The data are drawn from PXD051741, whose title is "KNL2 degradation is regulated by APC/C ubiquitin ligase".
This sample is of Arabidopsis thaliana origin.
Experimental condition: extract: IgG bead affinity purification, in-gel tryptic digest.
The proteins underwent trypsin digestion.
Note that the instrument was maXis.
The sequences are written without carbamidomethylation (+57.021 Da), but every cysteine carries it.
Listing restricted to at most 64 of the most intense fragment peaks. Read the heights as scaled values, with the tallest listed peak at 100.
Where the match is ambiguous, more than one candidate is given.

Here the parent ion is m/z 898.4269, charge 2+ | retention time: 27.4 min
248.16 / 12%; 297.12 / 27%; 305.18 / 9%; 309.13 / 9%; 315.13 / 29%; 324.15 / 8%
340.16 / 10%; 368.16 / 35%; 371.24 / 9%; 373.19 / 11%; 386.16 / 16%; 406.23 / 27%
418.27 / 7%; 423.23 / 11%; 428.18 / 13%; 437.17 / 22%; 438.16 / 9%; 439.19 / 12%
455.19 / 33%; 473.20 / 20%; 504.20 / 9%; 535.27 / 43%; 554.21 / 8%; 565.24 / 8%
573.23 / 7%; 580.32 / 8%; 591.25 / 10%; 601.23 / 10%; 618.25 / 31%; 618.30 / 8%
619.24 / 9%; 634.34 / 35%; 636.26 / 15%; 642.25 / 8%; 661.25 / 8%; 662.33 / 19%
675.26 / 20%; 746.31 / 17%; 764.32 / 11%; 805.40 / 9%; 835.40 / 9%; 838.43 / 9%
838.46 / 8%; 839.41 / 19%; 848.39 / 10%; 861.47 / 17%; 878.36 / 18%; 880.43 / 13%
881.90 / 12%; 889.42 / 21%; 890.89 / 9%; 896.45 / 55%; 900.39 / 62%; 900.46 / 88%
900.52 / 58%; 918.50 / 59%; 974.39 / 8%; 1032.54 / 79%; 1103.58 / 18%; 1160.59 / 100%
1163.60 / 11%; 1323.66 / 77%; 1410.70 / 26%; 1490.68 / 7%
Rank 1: EANASYGANGGAVVETGTK - confident
Formula: C74H118N22O30 | Theoretical neutral mass: 1794.8384 Da | Bond coverage: 13 of 18 | Precursor neutral mass: 1794.839 Da | Cleavage: one end was not made by the enzyme | Residues the ladder does not order: E1-N3, G11-V13, T18-K19
Fragment matches: 248.16 is y2 | 297.12 is b3-H2O | 305.18 is y3 | 315.13 is b3 | 368.16 is b4-H2O | 386.16 is b4 | 406.23 is y4 | 455.19 is b5-H2O | 473.20 is b5 | 535.27 is y5 | 618.25 is b6-H2O | 619.24 is b6-NH3 | 634.34 is y6 | 636.26 is b6 | 662.33 is y14 2+ | 675.26 is b7-H2O | 746.31 is b8-H2O | 764.32 is b8 | 861.47 is y9 | 878.36 is b9 | 889.42 is prec-H2O 2+ | 918.50 is y10 | 974.39 is b11-H2O | 1032.54 is y11 | 1103.58 is y12 | 1160.59 is y13 | 1323.66 is y14 | 1410.70 is y15